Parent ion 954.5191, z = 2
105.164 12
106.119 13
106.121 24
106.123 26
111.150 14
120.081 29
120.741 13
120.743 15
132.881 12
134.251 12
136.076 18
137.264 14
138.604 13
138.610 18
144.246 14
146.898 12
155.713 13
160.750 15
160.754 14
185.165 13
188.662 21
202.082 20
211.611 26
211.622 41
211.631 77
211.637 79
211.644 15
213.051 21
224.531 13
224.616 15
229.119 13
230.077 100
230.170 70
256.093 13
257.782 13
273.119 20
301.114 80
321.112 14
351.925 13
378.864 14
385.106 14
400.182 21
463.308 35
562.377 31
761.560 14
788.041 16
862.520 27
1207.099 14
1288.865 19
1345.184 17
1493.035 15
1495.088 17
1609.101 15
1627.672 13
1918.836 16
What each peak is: 463.31 = y(2) +SK(tmt); 562.38 = y(3) +V; 862.52 = y(6) +SNV; 230.08 = b(2) +ND; 301.11 = b(3) +A; 400.18 = b(4) +V; 213.05 = b(2)-NH3; 202.08 = a(2); 273.12 = a(3); 120.08 = imm F; 230.17 = tag ion
Best match: NDAVIDASLFSNVVSK(tmt)
Probability correct: 0.75
Neutral mass: 1907.024 Da

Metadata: Taxon: Drosophila melanogaster. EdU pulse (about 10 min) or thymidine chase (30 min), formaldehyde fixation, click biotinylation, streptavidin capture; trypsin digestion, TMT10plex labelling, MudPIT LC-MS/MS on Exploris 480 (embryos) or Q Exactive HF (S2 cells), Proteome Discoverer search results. Sample details: material: whole embryos; time: 3-5 h after egg laying (post-MZT); extract: iPOND streptavidin pull-down of EdU-labelled nascent chromatin; multiplexed conditions: EdU pulse and thymidine chase replicates. The proteins had been digested by trypsin. Precursors were fragmented using HCD.